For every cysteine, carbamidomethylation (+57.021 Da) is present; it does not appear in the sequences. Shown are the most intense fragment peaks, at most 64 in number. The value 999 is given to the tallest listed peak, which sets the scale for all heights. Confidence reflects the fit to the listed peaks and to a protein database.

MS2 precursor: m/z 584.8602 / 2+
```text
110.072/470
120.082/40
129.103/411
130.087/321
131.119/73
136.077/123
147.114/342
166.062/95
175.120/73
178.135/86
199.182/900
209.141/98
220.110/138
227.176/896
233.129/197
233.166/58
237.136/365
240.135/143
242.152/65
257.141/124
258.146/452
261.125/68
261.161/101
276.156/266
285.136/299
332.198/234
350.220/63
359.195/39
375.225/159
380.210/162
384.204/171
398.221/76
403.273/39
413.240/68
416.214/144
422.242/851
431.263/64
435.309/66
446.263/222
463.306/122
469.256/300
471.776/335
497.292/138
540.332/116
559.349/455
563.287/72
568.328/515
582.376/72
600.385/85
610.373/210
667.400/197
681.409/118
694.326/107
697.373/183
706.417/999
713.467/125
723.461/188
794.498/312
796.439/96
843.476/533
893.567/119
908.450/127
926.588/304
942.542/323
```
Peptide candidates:
1. LLVHFLAVEK (near certain)
Modifications: none; Elemental formula: C57H93N13O13; Backbone bonds with an ion: 8 of 9; Precursor neutral mass: 1167.706 Da; Residues the ladder does not order: none
Assigned peaks: 110.072 (imm(H)), 120.082 (imm(F)), 129.103 (y1-H2O), 130.087 (y1-NH3), 147.114 (y1), 199.182 (a2), 209.141 (internal VH-CO), 227.176 (b2), 233.166 (internal FL-CO), 237.136 (internal VH), 257.141 (internal HF-CO), 258.146 (y2-H2O), 261.161 (internal FL), 276.156 (y2), 285.136 (internal HF), 332.198 (internal FLA), 350.220 (internal LVH), 375.225 (y3), 384.204 (internal VHF), 398.221 (internal HFL), 413.240 (y7-H2O++), 422.242 (y7++), 435.309 (a4), 446.263 (y4), 463.306 (b4), 469.256 (internal HFLA), 471.776 (y8++), 497.292 (internal LVHF), 559.349 (y5), 582.376 (a5), 610.373 (b5), 706.417 (y6), 723.461 (b6), 794.498 (b7), 843.476 (y7), 893.567 (b8), 942.542 (y8)

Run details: The sample analysed here came from Homo sapiens. The fragmentation method was HCD.